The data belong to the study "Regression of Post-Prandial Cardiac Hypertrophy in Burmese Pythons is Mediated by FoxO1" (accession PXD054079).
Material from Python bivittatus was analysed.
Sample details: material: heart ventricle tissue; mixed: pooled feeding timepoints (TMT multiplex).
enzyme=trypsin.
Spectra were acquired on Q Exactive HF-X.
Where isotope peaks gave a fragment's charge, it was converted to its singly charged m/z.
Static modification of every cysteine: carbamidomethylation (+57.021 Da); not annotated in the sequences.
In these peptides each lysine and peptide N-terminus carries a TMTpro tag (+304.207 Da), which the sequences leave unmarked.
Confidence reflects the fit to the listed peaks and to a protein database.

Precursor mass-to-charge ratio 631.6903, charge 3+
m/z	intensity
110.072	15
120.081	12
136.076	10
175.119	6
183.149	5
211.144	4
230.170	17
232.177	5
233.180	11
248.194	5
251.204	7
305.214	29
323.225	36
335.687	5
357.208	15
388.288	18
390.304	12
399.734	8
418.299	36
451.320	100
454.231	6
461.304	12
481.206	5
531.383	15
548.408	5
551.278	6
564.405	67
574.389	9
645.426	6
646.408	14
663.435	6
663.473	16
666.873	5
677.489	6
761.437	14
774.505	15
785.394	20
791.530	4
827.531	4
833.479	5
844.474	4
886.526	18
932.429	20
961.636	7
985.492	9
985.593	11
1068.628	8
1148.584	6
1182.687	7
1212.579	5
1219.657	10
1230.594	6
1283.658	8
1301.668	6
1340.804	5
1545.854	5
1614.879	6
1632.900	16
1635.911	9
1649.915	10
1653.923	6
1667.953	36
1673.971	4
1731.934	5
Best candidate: LIDDM[Oxidation]VAQVLK plus an aluminium ion in place of three protons (+23.958 Da), site not determined (0.90)
Source protein: Isocitrate dehydrogenase [NADP] (IDH2, A0A9F2R1W4) | Position in protein: 237-247
Annotation:
- y1+, 451.32
- y2+, 564.41
- y3+, 663.47
- y4+, 791.53
- y6+, 961.64
- b1+, 418.30
- b2+, 531.38
- b3+, 646.41
- b4+, 785.39
- b5+, 932.43
- b8+, 1230.59
- y4-NH3+, 774.51
- b8-H2O+, 1212.58
- a1+, 390.30
- tag ion, 305.21